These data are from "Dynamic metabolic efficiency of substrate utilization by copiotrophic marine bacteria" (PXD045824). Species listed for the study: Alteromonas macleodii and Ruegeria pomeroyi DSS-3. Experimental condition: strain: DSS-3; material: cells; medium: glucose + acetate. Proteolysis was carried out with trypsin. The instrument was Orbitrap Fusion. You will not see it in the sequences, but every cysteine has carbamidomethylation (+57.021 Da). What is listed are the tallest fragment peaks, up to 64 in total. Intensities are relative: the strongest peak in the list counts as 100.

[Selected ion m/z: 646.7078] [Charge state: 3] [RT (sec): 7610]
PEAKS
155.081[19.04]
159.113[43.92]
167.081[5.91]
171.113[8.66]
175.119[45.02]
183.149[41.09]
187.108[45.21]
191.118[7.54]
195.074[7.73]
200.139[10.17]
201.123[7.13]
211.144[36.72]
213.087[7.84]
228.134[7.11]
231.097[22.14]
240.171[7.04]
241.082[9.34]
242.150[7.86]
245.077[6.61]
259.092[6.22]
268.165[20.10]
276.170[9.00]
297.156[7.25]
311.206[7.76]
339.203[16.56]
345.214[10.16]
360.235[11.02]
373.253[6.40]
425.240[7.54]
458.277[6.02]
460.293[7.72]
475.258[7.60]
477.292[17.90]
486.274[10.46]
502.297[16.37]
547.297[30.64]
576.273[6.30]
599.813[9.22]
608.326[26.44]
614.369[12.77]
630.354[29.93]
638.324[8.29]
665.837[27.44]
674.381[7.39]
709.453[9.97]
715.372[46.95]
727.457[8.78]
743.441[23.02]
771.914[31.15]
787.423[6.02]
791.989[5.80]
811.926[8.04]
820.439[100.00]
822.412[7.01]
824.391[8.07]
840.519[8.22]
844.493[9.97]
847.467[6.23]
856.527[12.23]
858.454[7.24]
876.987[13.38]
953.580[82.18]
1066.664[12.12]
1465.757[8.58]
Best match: EEPGLAFKIPLIQEVVR
Match confidence: 99%
Other contenders: none found
Theoretical neutral mass: 1937.0986 Da | Bond coverage: 10 of 16 | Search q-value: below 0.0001 | Neutral mass: 1937.102 Da
Matched peaks:
- 953.58: y8
- 175.12: y1
- 630.35: y5
- 743.44: y6
- 231.10: a2
- 268.17: PGL internal
- 477.29: y8++
- 339.20: PGLA internal
- 502.30: y4
- 614.37: PGLAFK internal
- 856.53: y7
- 1066.66: y9
- 486.27: PGLAF internal
- 241.08: b2-H2O
- 840.52: y15++
- 242.15: GLA internal
- 460.29: LAFK internal
- 373.25: y3
- 259.09: b2
- 791.99: y14++
Probably co-isolated: IGHGQVIDHMFLDGLEDAYDKGR [z=4] - b2 171.11, y3 360.24, y4 475.26, y5 638.32, y7 824.39